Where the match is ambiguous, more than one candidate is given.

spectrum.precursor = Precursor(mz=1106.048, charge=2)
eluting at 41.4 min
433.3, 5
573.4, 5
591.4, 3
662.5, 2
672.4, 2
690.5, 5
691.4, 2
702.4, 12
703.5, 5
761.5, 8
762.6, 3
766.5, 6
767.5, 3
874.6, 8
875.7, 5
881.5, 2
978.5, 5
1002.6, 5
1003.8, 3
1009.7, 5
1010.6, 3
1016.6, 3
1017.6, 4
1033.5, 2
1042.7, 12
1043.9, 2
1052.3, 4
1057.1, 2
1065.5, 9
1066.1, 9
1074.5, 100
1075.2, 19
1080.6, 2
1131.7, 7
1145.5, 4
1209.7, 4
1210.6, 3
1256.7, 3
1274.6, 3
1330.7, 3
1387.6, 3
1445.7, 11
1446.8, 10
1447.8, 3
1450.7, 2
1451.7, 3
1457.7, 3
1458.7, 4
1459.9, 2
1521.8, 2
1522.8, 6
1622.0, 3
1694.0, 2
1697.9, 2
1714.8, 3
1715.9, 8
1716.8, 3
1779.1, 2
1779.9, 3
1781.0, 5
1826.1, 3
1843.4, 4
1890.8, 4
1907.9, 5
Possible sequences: {"[iTRAQ8plex]-QGTVALQEAQDTM[Oxidation]QGTGR": "near certain"}
Elemental formula: C82[13C]7H151N28[15N]O34S | Theoretical neutral mass: 2210.0904 Da | Matched intensity: 29% | Backbone bonds with an ion: 10 of 17 | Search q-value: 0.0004 | Protein match: Laminin subunit beta 3 (Lamb3, A0ABK0LR79) | Precursor neutral mass: 2210.081 Da
Identified fragments: 766.5 = y7, 881.5 = y8 +D, 1080.6 = y10 +AQ, 1209.7 = y11 +E, 1450.7 = y13 +LQ, 1521.8 = y14 +A, 433.3 = b1 +[iTRAQ8plex]-Q, 591.4 = b3 +GT, 690.5 = b4 +V, 761.5 = b5 +A, 874.6 = b6 +L, 1002.6 = b7 +Q, 1131.7 = b8 +E, 1330.7 = b10 +AQ, 1445.7 = b11 +D, 1694.0 = b13 +TM[Oxidation], 573.4 = b3-H2O, 672.4 = b4-H2O, 662.5 = a4, 691.4 = b4 M+1, 762.6 = b5 M+1, 767.5 = y7 M+1, 875.7 = b6 M+1, 1003.8 = b7 M+1, 1210.6 = y11 M+1, 1446.8 = b11 M+1

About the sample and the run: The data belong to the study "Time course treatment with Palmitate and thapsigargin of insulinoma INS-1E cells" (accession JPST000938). organism=Rattus rattus. Conditions of this sample: material: INS-1E insulinoma cells; strain: INS-1E. For digestion, trypsin was used. The mass spectrometer used was LTQ Orbitrap Velos, with CID as the fragmentation method. Expect fragment mass errors of up to 0.5 m/z.